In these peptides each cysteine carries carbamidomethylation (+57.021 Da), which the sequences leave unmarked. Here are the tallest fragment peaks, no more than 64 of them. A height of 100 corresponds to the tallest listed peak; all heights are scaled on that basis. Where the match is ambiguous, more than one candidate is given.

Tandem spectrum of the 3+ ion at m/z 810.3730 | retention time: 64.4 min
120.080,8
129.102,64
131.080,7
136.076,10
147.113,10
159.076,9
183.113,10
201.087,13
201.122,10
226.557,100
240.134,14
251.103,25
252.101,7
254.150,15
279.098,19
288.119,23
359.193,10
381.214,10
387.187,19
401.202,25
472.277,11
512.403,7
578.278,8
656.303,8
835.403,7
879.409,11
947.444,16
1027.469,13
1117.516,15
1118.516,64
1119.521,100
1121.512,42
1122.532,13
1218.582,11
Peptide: DYEKPLAWDHFSGDSGSGVSFK 90%
PTMs: none
Intensity explained: 34%
Cleavages seen: 6 of 21
From protein: Histidine kinase/HSP90-like ATPase domain-containing protein (FOMPIDRAFT_1022261, S8EHG1)
Position in protein: 328-349
Measured neutral mass: 2428.097 Da
Residues the ladder does not order: D1-Y2, E3-K4, P5-D9, H10-F11, S12-V19, S20-F21
Fragment annotation:
129.10,y1-H2O
1118.52,b9
251.10,a2
279.10,b2
947.44,y18^2
1027.47,y11
136.08,imm. Y
381.21,y3
147.11,y1
656.30,y13^2
120.08,imm. F

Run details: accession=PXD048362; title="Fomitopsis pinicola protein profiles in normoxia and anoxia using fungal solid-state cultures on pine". Sample source (organism): Fomitopsis pinicola. The sample was digested using trypsin. These spectra were measured on Orbitrap Exploris 480.